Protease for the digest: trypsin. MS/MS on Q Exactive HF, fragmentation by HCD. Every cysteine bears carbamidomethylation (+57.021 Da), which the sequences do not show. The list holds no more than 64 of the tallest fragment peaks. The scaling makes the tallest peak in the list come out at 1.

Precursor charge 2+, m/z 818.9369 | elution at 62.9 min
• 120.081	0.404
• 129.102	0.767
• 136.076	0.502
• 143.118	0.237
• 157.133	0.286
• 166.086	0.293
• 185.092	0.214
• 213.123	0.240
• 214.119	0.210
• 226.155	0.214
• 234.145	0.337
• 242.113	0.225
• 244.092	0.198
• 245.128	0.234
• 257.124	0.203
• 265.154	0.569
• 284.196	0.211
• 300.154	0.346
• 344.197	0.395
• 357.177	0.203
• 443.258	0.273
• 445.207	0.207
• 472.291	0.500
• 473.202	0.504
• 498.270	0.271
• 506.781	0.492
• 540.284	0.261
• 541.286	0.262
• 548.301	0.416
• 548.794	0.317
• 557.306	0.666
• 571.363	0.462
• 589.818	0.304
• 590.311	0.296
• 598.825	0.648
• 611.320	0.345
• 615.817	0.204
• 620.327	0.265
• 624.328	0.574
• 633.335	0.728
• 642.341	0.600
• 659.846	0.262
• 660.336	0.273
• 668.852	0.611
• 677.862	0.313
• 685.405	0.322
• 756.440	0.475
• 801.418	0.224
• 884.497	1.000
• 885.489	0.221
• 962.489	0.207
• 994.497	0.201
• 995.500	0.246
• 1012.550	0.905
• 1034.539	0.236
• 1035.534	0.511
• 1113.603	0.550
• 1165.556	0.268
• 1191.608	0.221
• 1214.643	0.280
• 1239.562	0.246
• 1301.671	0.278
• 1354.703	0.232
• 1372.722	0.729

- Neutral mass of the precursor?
  Subtract 1.00728 from the m/z and multiply the result by 2: 1635.859 Da.

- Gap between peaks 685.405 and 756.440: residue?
  The residue mass of alanine (A) is 71.037, which matches the gap of 71.035.

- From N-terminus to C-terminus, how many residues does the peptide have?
  Length: 15 residues.

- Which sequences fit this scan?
  KPFVVNAQQTTSAVF (near certain)

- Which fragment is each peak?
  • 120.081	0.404 Imm-F
• 129.102	0.767 none
• 136.076	0.502 none
• 143.118	0.237 none
• 157.133	0.286 none
• 166.086	0.293 y1
• 185.092	0.214 none
• 213.123	0.240 none
• 214.119	0.210 int VN
• 226.155	0.214 b2
• 234.145	0.337 none
• 242.113	0.225 none
• 244.092	0.198 none
• 245.128	0.234 int PF
• 257.124	0.203 int QQ
• 265.154	0.569 y2
• 284.196	0.211 none
• 300.154	0.346 none
• 344.197	0.395 int PFV
• 357.177	0.203 none
• 443.258	0.273 none
• 445.207	0.207 none
• 472.291	0.500 b4
• 473.202	0.504 none
• 498.270	0.271 b9-NH3²⁺
• 506.781	0.492 b9²⁺
• 540.284	0.261 none
• 541.286	0.262 none
• 548.301	0.416 b10-H2O²⁺
• 548.794	0.317 b10-NH3²⁺
• 557.306	0.666 b10²⁺
• 571.363	0.462 b5
• 589.818	0.304 none
• 590.311	0.296 none
• 598.825	0.648 b11-H2O²⁺
• 611.320	0.345 none
• 615.817	0.204 none
• 620.327	0.265 none
• 624.328	0.574 none
• 633.335	0.728 none
• 642.341	0.600 b12-H2O²⁺
• 659.846	0.262 none
• 660.336	0.273 none
• 668.852	0.611 none
• 677.862	0.313 b13-H2O²⁺
• 685.405	0.322 b6
• 756.440	0.475 b7
• 801.418	0.224 none
• 884.497	1.000 b8
• 885.489	0.221 none
• 962.489	0.207 none
• 994.497	0.201 none
• 995.500	0.246 none
• 1012.550	0.905 b9
• 1034.539	0.236 none
• 1035.534	0.511 none
• 1113.603	0.550 b10
• 1165.556	0.268 none
• 1191.608	0.221 none
• 1214.643	0.280 b11
• 1239.562	0.246 none
• 1301.671	0.278 none
• 1354.703	0.232 b13-H2O
• 1372.722	0.729 b13